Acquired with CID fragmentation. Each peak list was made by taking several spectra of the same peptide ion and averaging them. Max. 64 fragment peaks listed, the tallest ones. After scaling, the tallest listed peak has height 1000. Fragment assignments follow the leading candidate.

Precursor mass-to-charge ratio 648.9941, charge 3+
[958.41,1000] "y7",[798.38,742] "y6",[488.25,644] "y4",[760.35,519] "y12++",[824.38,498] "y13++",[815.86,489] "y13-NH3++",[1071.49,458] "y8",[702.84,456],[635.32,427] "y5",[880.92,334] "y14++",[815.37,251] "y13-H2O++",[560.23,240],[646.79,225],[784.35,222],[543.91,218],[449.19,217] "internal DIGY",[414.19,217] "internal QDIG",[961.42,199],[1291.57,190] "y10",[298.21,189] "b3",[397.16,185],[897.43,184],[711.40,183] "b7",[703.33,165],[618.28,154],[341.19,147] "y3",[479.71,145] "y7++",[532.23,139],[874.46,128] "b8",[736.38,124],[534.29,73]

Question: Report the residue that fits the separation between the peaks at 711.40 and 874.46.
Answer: A difference of 163.06 is observed; it matches tyrosine (Y), residue mass 163.06.

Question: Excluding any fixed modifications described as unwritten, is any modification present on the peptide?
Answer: Yes, as follows: carbamidomethylation on C10.

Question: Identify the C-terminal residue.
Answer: The residue is lysine (K).

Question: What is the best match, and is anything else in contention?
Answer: ALLQDIGYLC(cam)YFFGHK - 0.99